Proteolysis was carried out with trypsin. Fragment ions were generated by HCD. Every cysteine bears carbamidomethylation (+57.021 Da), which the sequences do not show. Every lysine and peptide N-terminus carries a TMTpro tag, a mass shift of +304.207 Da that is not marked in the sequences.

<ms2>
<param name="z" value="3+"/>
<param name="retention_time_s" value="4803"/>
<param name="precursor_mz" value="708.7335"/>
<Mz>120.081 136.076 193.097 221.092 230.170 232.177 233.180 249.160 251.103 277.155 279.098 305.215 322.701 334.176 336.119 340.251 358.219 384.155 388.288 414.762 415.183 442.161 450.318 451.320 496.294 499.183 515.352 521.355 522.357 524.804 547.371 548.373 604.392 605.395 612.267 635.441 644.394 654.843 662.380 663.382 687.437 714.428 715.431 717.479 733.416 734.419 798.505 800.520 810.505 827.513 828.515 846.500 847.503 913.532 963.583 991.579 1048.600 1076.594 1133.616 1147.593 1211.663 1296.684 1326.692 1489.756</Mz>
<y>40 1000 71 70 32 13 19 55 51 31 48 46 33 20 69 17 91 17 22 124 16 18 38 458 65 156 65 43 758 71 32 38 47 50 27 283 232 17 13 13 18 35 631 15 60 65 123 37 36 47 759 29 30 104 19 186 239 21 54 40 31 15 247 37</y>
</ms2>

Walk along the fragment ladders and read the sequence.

The uncharged mass of the precursor at m/z 708.7335 (3+) is 2123.179 Da.

y ladder from the C-terminus, baseline water + proton = 19.018:
y1 451.320: +432.302 = K(+304.21)
y2 522.357: +71.037 = A
y3 635.441: +113.084 = L/I
y4 798.505: +163.064 = Y
y5 913.532: +115.027 = D
y6 1076.594: +163.062 = Y
y7 1133.616: +57.022 = G
y8 1296.684: +163.068 = Y
MH+ - last y ion: 827.50 = a gap, not read here

b ladder, read from the N-terminal end, beginning with a proton (1.007):
b2 515.352: +514.345 = a gap that fits L/I + P, after taking off the terminal +304.21 (order open)
b3 644.394: +129.042 = E
b4 715.431: +71.037 = A
b5 828.515: +113.084 = L/I
b6 991.579: +163.064 = Y
b7 1048.600: +57.021 = G
b8 1211.663: +163.063 = Y
b9 1326.692: +115.029 = D
b10 1489.756: +163.064 = Y
The gap from the last b ion to the whole peptide (MH+, less water) is 616.42, which corresponds to a gap, not read here

That gives [gap 514.345]EALYGYDYLAK; these steps do not settle the rest. L is written for L/I.

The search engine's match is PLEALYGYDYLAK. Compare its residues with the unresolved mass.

- [TMTpro]-PL: calculated 514.344, observed 514.345
The peptide's calculated mass is 2123.180 Da.

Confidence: almost certain, 99%
Interpreted peaks:
- 136.076: Y immonium
- 193.097: int YG-CO
- 221.092: int YG
- 249.160: int LY-CO
- 251.103: int YD-CO
- 277.155: int LY
- 279.098: int YD
- 305.215: cleaved tag
- 334.176: int LYG
- 336.119: int GYD
- 384.155: int YGY
- 442.161: int YDY
- 451.320: y1
- 499.183: int YGYD
- 515.352: b2
- 522.357: y2
- 635.441: y3
- 644.394: b3
- 687.437: a4
- 715.431: b4
- 798.505: y4
- 800.520: a5
- 810.505: b5-H2O
- 828.515: b5
- 913.532: y5
- 963.583: a6
- 991.579: b6
- 1048.600: b7
- 1076.594: y6
- 1133.616: y7
- 1211.663: b8
- 1296.684: y8
- 1326.692: b9
- 1489.756: b10